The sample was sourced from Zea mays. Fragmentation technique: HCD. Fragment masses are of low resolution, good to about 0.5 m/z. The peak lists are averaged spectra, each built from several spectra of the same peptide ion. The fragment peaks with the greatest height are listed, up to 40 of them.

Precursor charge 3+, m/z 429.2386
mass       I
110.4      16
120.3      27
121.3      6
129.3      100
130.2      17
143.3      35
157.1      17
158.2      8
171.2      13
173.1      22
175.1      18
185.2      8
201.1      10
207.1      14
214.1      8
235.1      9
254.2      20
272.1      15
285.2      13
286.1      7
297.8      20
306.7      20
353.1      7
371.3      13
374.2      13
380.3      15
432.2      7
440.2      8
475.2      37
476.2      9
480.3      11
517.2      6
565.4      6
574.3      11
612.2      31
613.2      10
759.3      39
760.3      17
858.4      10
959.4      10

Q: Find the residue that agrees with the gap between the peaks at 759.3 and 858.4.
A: Difference 99.1, in line with valine (V) (residue mass 99.1).

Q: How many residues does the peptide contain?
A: The peptide is 13 residues long.

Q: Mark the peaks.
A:
* 175.1 = y1
* 374.2 = y4
* 475.2 = y5
* 612.2 = y6
* 306.7 = y6²⁺
* 759.3 = y7
* 380.3 = y7²⁺
* 858.4 = y8
* 959.4 = y9
* 480.3 = y9²⁺
* 565.4 = y11²⁺
* 214.1 = b3
* 285.2 = y3-H2O
* 297.8 = y6-H2O²⁺
* 157.1 = b2 or y1-H2O
* 371.3 = y7-H2O²⁺ or y11-H2O³⁺
* 476.2 = y5 M+1
* 613.2 = y6 M+1
* 760.3 = y7 M+1

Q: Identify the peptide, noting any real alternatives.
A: GVGITVFHTAGAR
ID confidence: confident